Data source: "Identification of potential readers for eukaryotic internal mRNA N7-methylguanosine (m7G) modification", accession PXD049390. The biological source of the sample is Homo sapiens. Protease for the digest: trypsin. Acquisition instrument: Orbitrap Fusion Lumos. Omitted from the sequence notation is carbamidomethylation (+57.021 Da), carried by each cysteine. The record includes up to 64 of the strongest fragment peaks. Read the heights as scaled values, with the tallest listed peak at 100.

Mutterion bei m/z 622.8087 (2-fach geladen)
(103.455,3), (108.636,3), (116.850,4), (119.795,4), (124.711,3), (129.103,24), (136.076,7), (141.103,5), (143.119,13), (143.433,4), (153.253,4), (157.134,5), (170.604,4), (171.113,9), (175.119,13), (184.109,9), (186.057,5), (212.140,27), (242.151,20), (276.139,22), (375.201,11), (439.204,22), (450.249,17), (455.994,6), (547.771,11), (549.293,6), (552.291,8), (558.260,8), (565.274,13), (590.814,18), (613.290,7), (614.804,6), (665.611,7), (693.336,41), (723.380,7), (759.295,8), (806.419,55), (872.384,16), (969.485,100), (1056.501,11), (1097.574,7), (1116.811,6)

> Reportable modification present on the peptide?
Yes. On the peptide: oxidation on M1.

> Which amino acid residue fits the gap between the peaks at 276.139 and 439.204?
The residue mass of tyrosine (Y) is 163.063, which matches the gap of 163.065.

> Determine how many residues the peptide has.
9 residues in total.

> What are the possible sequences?
M[Oxidation]KYIQDFQR 99%

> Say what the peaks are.
mz,ion
175.119,y1
450.249,y3
565.274,y4
693.336,y5
806.419,y6
969.485,y7
1097.574,y8
549.293,y8^2
276.139,b2
439.204,b3
552.291,b4
212.140,b2-64
590.814,precursor-64^2
242.151,internal-IQ
136.076,immonium Y

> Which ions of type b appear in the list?
b2, b3 and b4.

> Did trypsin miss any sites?
Missed cleavage count: 1; located after K2.